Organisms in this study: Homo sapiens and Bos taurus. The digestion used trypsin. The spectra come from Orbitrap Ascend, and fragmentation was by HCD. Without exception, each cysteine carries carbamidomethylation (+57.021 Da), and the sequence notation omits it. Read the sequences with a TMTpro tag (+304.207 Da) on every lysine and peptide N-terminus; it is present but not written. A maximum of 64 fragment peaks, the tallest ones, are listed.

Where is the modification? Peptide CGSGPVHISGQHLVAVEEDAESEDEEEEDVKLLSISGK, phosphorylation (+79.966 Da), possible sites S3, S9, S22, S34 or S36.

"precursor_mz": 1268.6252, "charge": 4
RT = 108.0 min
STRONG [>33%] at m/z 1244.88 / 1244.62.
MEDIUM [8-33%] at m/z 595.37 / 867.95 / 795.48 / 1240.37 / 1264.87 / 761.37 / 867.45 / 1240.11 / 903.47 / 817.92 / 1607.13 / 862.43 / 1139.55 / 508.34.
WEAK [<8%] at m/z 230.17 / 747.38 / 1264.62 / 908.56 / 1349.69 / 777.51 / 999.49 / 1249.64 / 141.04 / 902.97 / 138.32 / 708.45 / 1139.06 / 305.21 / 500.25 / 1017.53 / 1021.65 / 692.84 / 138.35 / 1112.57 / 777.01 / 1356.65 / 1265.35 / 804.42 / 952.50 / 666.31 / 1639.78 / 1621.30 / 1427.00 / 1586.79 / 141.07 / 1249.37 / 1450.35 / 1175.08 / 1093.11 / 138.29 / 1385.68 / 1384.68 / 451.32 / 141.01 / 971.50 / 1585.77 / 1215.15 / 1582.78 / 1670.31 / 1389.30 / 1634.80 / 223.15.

The peptide is CGSGPVHISGQHLVAVEEDAES[Phospho]EDEEEEDVKLLSISGK, with the modification on S22. y5 at 795.48, y6 at 908.56 and y7 at 1021.65 can be explained by S22 but not by S34. Looking at b12++ at 761.37, b13++ at 817.92 and b14++ at 867.45, the match is with S22, not with S9. Evidence: y3 at 595.37, y5 at 795.48 and y6 at 908.56. Fits S22. Does not fit S36.

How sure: high
Identified fragments: 305.21 [whole tag]; 451.32 [y1]; 500.25 [b7++]; 508.34 [y2]; 595.37 [y3]; 666.31 [b4]; 692.84 [b11++]; 708.45 [y4]; 761.37 [b12++]; 777.01 [y9++]; 777.51 [y9++ M+1]; 795.48 [y5]; 817.92 [b13++]; 862.43 [b6]; 867.45 [b14++]; 867.95 [b14++ M+1]; 902.97 [b15++]; 903.47 [b15++ M+1]; 908.56 [y6]; 952.50 [b16++]; 971.50 [a7]; 999.49 [b7]; 1021.65 [y7]; 1112.57 [b8]; 1139.06 [b19++]; 1139.55 [b19++ M+1]; 1384.68 [b11]; 1385.68 [b11 M+1]